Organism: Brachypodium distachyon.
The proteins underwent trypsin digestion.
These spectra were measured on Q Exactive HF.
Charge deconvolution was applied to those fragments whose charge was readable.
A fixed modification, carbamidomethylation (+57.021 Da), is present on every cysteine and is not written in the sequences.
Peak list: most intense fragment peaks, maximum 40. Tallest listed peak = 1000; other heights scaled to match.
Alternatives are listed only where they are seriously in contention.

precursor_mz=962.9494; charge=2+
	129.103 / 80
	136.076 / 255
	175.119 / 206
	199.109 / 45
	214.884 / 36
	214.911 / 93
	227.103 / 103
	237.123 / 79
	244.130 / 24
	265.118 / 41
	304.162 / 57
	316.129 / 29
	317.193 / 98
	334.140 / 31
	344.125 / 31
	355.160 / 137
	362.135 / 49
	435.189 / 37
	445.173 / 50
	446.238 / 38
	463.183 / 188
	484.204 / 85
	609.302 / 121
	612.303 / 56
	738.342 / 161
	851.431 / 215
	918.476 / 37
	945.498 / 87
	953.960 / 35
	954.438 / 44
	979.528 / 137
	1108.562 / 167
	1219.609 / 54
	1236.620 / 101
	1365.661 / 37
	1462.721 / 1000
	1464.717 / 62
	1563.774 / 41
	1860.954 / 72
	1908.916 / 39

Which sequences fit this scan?
(-17.03)-QSYTPEQEKLEYEAAR
Conf.: firm
Also possible: -

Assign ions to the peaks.
136.076 Imm-Y, 175.119 y1, 199.109 int. TP, 227.103 int. PE, 237.123 int. YT-CO, 265.118 int. YT, 317.193 y3, 334.140 a3, 344.125 b3-H2O, 355.160 int. PEQ, 362.135 b3, 435.189 a4, 445.173 b4-H2O, 446.238 y4, 463.183 b4, 484.204 int. PEQE, 609.302 y5, 612.303 int. PEQEK, 738.342 y6, 851.431 y7, 953.960 parent-H2O^2, 954.438 parent-NH3^2, 979.528 y8, 1108.562 y9, 1219.609 y10-NH3, 1236.620 y10, 1365.661 y11, 1462.721 y12, 1563.774 y13

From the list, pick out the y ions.
y1, y3, y4, y5, y6, y7, y8, y9, y10, y11, y12 and y13.

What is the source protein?
alpha-glucan, water dikinase (LOC100827121, I1GYJ5), residues 227 to 242.

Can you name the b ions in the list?
b3 and b4.

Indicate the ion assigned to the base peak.
m/z 1462.721 is due to y12, that is, the last 12 residues (PEQEKLEYEAAR), charge 1+.